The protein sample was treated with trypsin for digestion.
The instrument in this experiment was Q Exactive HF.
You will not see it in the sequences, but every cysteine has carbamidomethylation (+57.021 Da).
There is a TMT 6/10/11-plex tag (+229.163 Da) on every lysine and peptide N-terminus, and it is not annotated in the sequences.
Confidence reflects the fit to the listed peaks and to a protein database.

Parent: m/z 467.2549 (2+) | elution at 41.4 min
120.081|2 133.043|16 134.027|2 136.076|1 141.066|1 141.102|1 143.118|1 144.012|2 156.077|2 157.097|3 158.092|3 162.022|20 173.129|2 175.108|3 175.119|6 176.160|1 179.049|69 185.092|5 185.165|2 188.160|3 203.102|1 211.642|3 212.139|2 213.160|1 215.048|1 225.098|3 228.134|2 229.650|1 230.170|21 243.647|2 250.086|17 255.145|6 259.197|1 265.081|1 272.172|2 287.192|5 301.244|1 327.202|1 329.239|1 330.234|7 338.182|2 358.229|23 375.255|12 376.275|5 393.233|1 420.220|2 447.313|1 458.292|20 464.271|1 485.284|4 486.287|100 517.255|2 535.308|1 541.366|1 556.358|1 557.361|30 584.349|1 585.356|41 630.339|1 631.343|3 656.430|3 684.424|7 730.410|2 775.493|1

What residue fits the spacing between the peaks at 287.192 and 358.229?
Here the gap is 71.037, a match for alanine (A) with its residue mass of 71.037.

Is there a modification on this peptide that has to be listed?
None to report.

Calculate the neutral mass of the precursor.
Using (m/z − 1.00728) × 2, the mass is 932.495 Da.

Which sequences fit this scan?
GAQVVAC (confidence 98%)

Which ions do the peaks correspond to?
133.04	Imm-C(cam)
179.05	y1
228.13	QV internal
230.17	cleaved tag
250.09	y2
259.20	a1
287.19	b1
327.20	QVV internal
330.23	a2
358.23	b2
458.29	a3
486.29	b3
557.36	a4
585.36	b4
656.43	a5
684.42	b5

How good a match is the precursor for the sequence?
Calculation gives m/z 467.2549, hence an error of 0.0 ppm.

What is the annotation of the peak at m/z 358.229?
Peak at m/z 358.229, assigned b2: the first 2 residues (GA), charge 1+.

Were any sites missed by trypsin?
No, none.